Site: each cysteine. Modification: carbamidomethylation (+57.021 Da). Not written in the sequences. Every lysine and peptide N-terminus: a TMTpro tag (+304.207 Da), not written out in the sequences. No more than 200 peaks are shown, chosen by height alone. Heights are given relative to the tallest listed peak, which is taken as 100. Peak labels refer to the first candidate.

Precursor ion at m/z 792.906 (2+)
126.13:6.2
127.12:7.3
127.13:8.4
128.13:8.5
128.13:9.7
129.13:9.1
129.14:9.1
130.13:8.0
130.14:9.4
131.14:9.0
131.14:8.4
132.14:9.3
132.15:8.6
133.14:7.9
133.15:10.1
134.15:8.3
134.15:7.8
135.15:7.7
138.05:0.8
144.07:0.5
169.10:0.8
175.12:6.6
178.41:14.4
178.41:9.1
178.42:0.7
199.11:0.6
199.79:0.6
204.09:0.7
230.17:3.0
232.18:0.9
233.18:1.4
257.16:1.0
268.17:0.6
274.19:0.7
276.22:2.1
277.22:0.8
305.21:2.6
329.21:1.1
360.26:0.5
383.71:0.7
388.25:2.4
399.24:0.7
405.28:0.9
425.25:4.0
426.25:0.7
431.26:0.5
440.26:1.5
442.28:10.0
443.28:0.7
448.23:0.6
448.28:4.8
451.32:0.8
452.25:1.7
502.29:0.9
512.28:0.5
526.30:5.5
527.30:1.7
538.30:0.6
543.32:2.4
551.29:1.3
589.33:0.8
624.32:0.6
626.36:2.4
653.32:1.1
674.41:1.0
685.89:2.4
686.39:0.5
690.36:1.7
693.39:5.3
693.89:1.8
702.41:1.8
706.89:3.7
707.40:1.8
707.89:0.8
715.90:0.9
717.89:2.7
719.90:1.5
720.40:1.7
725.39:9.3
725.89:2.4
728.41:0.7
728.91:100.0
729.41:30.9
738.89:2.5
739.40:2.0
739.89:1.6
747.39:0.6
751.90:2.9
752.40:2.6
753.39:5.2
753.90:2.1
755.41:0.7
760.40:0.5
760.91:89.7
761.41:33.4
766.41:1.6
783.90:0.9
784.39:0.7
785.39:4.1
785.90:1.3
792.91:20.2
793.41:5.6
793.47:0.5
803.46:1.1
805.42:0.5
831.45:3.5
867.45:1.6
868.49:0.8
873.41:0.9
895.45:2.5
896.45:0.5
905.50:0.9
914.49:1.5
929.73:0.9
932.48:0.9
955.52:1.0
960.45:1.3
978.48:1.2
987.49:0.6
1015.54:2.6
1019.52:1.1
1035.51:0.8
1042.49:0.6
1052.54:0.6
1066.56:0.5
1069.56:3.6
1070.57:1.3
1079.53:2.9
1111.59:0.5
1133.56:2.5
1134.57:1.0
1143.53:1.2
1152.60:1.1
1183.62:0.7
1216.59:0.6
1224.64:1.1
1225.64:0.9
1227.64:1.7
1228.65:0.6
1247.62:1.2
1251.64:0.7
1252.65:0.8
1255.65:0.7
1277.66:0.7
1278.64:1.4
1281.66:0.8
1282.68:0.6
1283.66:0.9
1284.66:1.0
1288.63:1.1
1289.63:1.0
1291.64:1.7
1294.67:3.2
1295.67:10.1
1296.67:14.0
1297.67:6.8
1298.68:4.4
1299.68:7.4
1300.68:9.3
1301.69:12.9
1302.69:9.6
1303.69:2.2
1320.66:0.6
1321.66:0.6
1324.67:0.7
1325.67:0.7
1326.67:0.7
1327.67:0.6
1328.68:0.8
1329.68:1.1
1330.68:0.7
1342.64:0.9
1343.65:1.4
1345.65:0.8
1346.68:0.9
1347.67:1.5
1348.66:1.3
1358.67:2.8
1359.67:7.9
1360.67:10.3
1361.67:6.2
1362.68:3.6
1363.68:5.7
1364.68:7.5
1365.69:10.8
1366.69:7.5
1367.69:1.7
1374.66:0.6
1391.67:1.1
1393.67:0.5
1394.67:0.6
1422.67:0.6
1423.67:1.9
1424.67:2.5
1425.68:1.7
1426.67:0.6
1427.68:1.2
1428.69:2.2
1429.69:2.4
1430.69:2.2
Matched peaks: tag reporter = 126.13; tag reporter = 127.12; tag reporter = 127.13; tag reporter = 128.13; tag reporter = 128.13; tag reporter = 129.13; tag reporter = 129.14; tag reporter = 130.13; tag reporter = 130.14; tag reporter = 131.14; tag reporter = 131.14; tag reporter = 132.14; tag reporter = 132.15; tag reporter = 133.14; tag reporter = 133.15; tag reporter = 134.15; tag reporter = 134.15; tag reporter = 135.15; y1 = 175.12; y2-NH3 = 257.16; y2 = 274.19; intact tag = 305.21; y4-NH3 = 425.25; y4-NH3 M+1 = 426.25; y4 = 442.28; y4 M+1 = 443.28; b1 = 452.25; b2-CH4SO = 502.29; y5-NH3 = 526.30; y5-NH3 M+1 = 527.30; a2 = 538.30; y5 = 543.32; b3-CH4SO = 589.33; y6-CH4SO = 626.36; b3 = 653.32; y6 = 690.36; b4-CH4SO = 702.41; y7-CH4SO = 755.41; precursor-CH4SO^2 = 760.91; precursor-CH4SO^2 M+1 = 761.41; b4 = 766.41; precursor-H2O^2 = 783.90; precursor-NH3^2 = 784.39; precursor^2 = 792.91; precursor^2 M+1 = 793.41; b5-CH4SO = 831.45; a5 = 867.45; y8-CH4SO = 868.49; b5 = 895.45; b5 M+1 = 896.45; y8 = 932.48; y9-CH4SO = 955.52; b6-CH4SO = 978.48; y9 = 1019.52; b6 = 1042.49; y10-CH4SO = 1069.56; y10-CH4SO M+1 = 1070.57; b7-CH4SO = 1079.53; y10 = 1133.56; y10 M+1 = 1134.57; b7 = 1143.53; b9-CH4SO = 1247.62; b10-NH3 = 1393.67; b10-NH3 M+1 = 1394.67
Sequences that fit:
#1 M[Oxidation]NSLEM[Oxidation]TPAVR - probable
Modifications: oxidation on M1 and oxidation on M6; Molecular formula: C59[13C]7H114N16[15N]2O22S2; Theoretical neutral mass: 1583.7972 Da; Share of listed intensity explained: 46%; Bonds covered: 9 of 10; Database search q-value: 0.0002; Protein: Heme oxygenase 1 (HMOX1, P09601); Residues: 186-196; Species: Homo sapiens; Neutral mass: 1583.797 Da; Order taken from the database: P8-A9

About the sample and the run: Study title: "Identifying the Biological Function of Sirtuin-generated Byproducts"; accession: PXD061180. Sample organism: Homo sapiens. Conditions of this sample: strain: HCT116; material: cell lysate; extract: soluble fraction after 48-58 °C heat gradient; multiplexed treatments: water control, O-acetyl-ADP-ribose, ADP-ribose, nicotinamide, NAD, AMP (1 mM each). Proteins were proteolysed with trypsin. Fragmentation: HCD; instrument: Orbitrap Fusion Lumos.